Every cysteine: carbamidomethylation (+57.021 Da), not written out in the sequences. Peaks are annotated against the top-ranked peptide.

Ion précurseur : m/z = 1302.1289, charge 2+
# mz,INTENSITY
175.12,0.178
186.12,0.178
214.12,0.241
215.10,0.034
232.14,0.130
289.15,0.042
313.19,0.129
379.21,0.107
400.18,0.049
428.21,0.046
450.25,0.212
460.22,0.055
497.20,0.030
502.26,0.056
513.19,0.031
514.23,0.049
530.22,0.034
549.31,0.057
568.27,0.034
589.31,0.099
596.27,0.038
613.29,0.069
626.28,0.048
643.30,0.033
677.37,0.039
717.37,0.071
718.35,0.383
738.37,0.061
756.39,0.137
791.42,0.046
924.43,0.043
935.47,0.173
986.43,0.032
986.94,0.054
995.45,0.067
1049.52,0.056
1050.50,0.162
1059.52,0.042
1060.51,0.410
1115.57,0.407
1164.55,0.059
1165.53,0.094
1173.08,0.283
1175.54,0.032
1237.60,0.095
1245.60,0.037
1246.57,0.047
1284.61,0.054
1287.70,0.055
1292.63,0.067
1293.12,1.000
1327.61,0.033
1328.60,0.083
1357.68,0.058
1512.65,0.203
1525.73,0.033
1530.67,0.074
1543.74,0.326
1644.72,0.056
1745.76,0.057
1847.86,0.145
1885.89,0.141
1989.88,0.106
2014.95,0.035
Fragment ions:
* 175.12 = y1 +R
* 589.31 = y4 +WVQ[Deamidated]
* 718.35 = y5 +E
* 1060.51 = y8 +LND
* 1175.54 = y9 +D
* 1246.57 = y10 +A
* 1847.86 = y16
* 924.43 = y16(2+)
* 1115.57 = y19(2+) +RII
* 1173.08 = y20(2+) +D
* 1237.60 = y21(2+) +E
* 530.22 = b4
* 643.30 = b5 +I
* 756.39 = b6 +I
* 1357.68 = b12
* 1543.74 = b14 +AD
* 1885.89 = b17 +LND
* 2014.95 = b18 +E
* 513.19 = b4-NH3
* 626.28 = b5-NH3
* 738.37 = b6-H2O
* 1525.73 = b14-H2O
* 1293.12 = prec-H2O(2+)
Best hit: EEDRIIPGGIYNADLNDEWVQ[Deamidated]R 99%
Calculated monoisotopic mass: 2602.2300 Da; Mass error: +5.1 ppm; Share of listed intensity explained: 55%; Cleavages seen: 12 of 21; Protein's organism: Homo sapiens; Observed mass: 2602.243 Da; Order not shown by the fragments: P7-N12, L15-D17, W19-Q21

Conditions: Source species: Homo sapiens. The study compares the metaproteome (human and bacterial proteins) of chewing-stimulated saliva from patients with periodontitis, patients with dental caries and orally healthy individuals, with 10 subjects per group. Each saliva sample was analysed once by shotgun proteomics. Experimental condition: material: stimulated saliva; extract: LysC and trypsin digest; method: nano-LC C18 reversed phase, Q Exactive HF, top12 DDA HCD. The enzyme used for digestion was trypsin. Method used for fragmentation: HCD.